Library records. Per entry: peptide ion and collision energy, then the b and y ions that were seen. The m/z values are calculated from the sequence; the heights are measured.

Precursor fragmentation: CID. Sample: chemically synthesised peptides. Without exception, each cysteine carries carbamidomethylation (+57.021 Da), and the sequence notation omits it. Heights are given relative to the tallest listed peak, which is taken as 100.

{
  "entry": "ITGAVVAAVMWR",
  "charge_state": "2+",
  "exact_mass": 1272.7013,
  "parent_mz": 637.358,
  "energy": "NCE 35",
  "ms2": {"215.139": [5, "b2"],"272.160": [2, "b3"],"343.198": [10, "b4"],"361.198": [39, "y2"],"367.194": [1, "y6(2+)"],"442.266": [32, "b5"],"492.239": [51, "y3"],"501.781": [13, "y9(2+)"],"530.292": [8, "y10(2+)"],"541.334": [37, "b6"],"580.816": [5, "y11(2+)"],"591.307": [52, "y4"],"612.372": [39, "b7"],"662.344": [58, "y5"],"683.409": [32, "b8"],"733.381": [74, "y6"],"782.477": [31, "b9"],"832.450": [100, "y7"],"913.518": [28, "b10"],"931.518": [34, "y8"],"1002.555": [4, "y9"],"1059.577": [31, "y10"],"1099.597": [9, "b11"],"1160.625": [3, "y11"]}
}

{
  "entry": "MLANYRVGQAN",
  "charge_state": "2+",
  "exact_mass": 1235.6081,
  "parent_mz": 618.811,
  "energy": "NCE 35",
  "ms2": {"204.098": [12, "y2"],"245.132": [26, "b2"],"316.169": [20, "b3"],"332.156": [6, "y3"],"375.192": [1, "b6(2+)"],"389.178": [18, "y4"],"404.209": [1, "y7(2+)"],"430.212": [13, "b4"],"453.237": [1, "b8(2+)"],"461.230": [4, "y8(2+)"],"488.246": [58, "y5"],"496.749": [36, "y9(2+)"],"517.266": [52, "b9(2+)"],"552.785": [93, "b10(2+)"],"553.291": [56, "y10(2+)"],"593.275": [17, "b5"],"644.347": [58, "y6"],"749.376": [71, "b6"],"807.411": [42, "y7"],"848.445": [53, "b7"],"905.466": [21, "b8"],"921.454": [51, "y8"],"992.491": [100, "y9"],"1033.525": [42, "b9"],"1104.562": [17, "b10"],"1105.575": [16, "y10"]}
}

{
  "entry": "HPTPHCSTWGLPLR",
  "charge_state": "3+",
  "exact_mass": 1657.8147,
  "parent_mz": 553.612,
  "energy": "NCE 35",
  "ms2": {"175.119": [3, "y1"],"193.132": [1, "y3(2+)"],"217.113": [1, "b4(2+)"],"235.119": [17, "b2"],"278.184": [1, "y5(2+)"],"285.643": [6, "b5(2+)"],"288.203": [2, "y2"],"336.167": [3, "b3"],"365.658": [24, "b6(2+)"],"371.224": [5, "y6(2+)"],"385.256": [41, "y3"],"409.174": [17, "b7(2+)"],"421.748": [2, "y7(2+)"],"433.219": [4, "b4"],"459.698": [19, "b8(2+)"],"465.264": [1, "y8(2+)"],"498.340": [17, "y4"],"545.279": [24, "y9(2+)"],"555.361": [3, "y5"],"570.278": [15, "b5"],"581.248": [19, "b10(2+)"],"613.809": [15, "y10(2+)"],"637.790": [25, "b11(2+)"],"662.335": [29, "y11(2+)"],"686.317": [2, "b12(2+)"],"712.859": [8, "y12(2+)"],"730.309": [3, "b6"],"741.441": [49, "y6"],"761.385": [100, "y13(2+)"],"817.341": [2, "b7"],"842.488": [21, "y7"],"918.389": [5, "b8"],"929.520": [17, "y8"],"1089.551": [5, "y9"],"1161.489": [1, "b10"],"1226.610": [1, "y10"],"1274.573": [1, "b11"],"1323.663": [1, "y11"]}
}

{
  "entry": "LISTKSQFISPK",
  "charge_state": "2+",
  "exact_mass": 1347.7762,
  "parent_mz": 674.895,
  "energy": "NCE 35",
  "ms2": {"227.175": [5, "b2"],"244.166": [12, "y2"],"314.207": [3, "b3"],"331.198": [25, "y3"],"360.208": [1, "y6(2+)"],"415.255": [2, "b4"],"444.282": [4, "y4"],"453.258": [1, "b8(2+)"],"467.771": [7, "y8(2+)"],"518.295": [8, "y9(2+)"],"543.350": [7, "b5"],"553.316": [12, "b10(2+)"],"561.811": [100, "y10(2+)"],"591.350": [7, "y5"],"601.843": [7, "b11(2+)"],"618.353": [16, "y11(2+)"],"630.382": [7, "b6"],"719.409": [8, "y6"],"758.441": [4, "b7"],"806.441": [61, "y7"],"905.509": [5, "b8"],"934.536": [18, "y8"],"1018.593": [20, "b9"],"1035.583": [10, "y9"],"1105.625": [18, "b10"],"1122.615": [40, "y10"],"1202.678": [2, "b11"],"1235.699": [1, "y11"]}
}

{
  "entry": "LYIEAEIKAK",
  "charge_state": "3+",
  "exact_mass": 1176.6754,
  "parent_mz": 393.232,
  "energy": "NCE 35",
  "ms2": {"147.113": [1, "y1"],"218.150": [1, "y2"],"230.168": [2, "y4(2+)"],"277.155": [14, "b2"],"294.689": [1, "y5(2+)"],"330.208": [2, "y6(2+)"],"346.245": [1, "y3"],"451.271": [100, "y8(2+)"],"459.329": [2, "y4"],"480.774": [1, "b8(2+)"],"516.292": [2, "b9(2+)"],"519.281": [1, "b4"],"532.803": [26, "y9(2+)"],"588.372": [1, "y5"],"590.318": [1, "b5"],"659.409": [4, "y6"],"719.361": [1, "b6"],"788.451": [1, "y7"],"832.445": [1, "b7"],"960.540": [1, "b8"]}
}

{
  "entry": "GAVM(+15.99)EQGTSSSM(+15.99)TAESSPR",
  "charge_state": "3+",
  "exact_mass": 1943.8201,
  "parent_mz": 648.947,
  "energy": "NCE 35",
  "ms2": {"228.134": [10, "b3"],"272.172": [7, "y2"],"374.185": [3, "y7(2+)"],"375.170": [22, "b4"],"446.236": [27, "y4"],"491.219": [7, "y9(2+)"],"504.212": [30, "b5"],"534.735": [42, "y10(2+)"],"575.278": [63, "y5"],"578.251": [44, "y11(2+)"],"628.775": [62, "y12(2+)"],"632.271": [100, "b6"],"646.315": [1, "y6"],"657.286": [4, "y13(2+)"],"689.292": [15, "b7"],"721.315": [18, "y14(2+)"],"747.363": [14, "y7"],"785.836": [36, "y15(2+)"],"790.340": [10, "b8"],"859.354": [65, "y16(2+)"],"877.372": [11, "b9"],"894.399": [7, "y8"],"908.888": [16, "y17(2+)"],"944.407": [4, "y18(2+)"],"1051.436": [6, "b11"],"1068.463": [3, "y10"],"1155.495": [3, "y11"],"1198.471": [4, "b12"],"1299.519": [5, "b13"]}
}

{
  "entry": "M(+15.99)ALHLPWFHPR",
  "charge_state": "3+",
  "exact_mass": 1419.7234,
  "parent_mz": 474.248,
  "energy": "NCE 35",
  "ms2": {"175.119": [17, "y1"],"205.119": [14, "y3(2+)"],"219.080": [20, "b2"],"235.115": [3, "b4(2+)"],"272.172": [68, "y2"],"278.653": [22, "y4(2+)"],"291.657": [4, "b5(2+)"],"332.164": [24, "b3"],"340.183": [3, "b6(2+)"],"371.693": [7, "y5(2+)"],"409.231": [96, "y3"],"420.219": [100, "y6(2+)"],"433.223": [25, "b7(2+)"],"469.223": [7, "b4"],"476.761": [8, "y7(2+)"],"506.757": [17, "b8(2+)"],"545.291": [48, "y8(2+)"],"556.299": [85, "y4"],"575.287": [34, "b9(2+)"],"582.307": [41, "b5"],"601.833": [56, "y9(2+)"],"623.813": [10, "b10(2+)"],"637.351": [27, "y10(2+)"],"679.360": [7, "b6"],"742.378": [20, "y5"],"839.431": [56, "y6"],"865.439": [22, "b7"],"952.515": [6, "y7"],"1012.507": [13, "b8"],"1089.574": [1, "y8"],"1149.566": [1, "b9"]}
}

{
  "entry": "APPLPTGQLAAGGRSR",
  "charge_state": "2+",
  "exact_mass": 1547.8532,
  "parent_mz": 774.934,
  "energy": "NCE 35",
  "ms2": {"262.151": [6, "y2"],"266.150": [14, "b3"],"379.234": [13, "b4"],"394.230": [5, "y8(2+)"],"418.252": [5, "y3"],"458.260": [12, "y9(2+)"],"475.274": [7, "y4"],"476.287": [9, "b5"],"532.295": [14, "y5"],"537.294": [8, "y11(2+)"],"577.334": [15, "b6"],"585.821": [46, "y12(2+)"],"603.332": [64, "y6"],"642.363": [26, "y13(2+)"],"644.362": [20, "b14(2+)"],"674.369": [20, "y7"],"690.889": [60, "y14(2+)"],"739.415": [100, "y15(2+)"],"762.414": [19, "b8"],"787.453": [6, "y8"],"875.499": [7, "b9"],"915.512": [9, "y9"],"946.536": [13, "b10"],"972.533": [13, "y10"],"1017.573": [5, "b11"],"1073.581": [6, "y11"],"1074.594": [6, "b12"],"1170.634": [28, "y12"],"1283.718": [13, "y13"],"1287.717": [10, "b14"],"1374.749": [10, "b15"],"1380.771": [16, "y14"]}
}

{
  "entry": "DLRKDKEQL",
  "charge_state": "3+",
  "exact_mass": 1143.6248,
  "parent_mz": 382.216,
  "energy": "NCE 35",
  "ms2": {"132.102": [16, "y1"],"193.113": [1, "b3(2+)"],"229.118": [5, "b2"],"257.161": [6, "b4(2+)"],"259.153": [1, "y4(2+)"],"260.160": [4, "y2"],"314.674": [27, "b5(2+)"],"316.666": [1, "y5(2+)"],"385.219": [2, "b3"],"389.203": [1, "y3"],"443.243": [19, "b7(2+)"],"458.764": [31, "y7(2+)"],"507.272": [100, "b8(2+)"],"513.314": [3, "b4"],"515.306": [6, "y8(2+)"],"517.298": [44, "y4"],"628.341": [3, "b5"],"632.325": [5, "y5"],"756.436": [1, "b6"],"885.479": [1, "b7"]}
}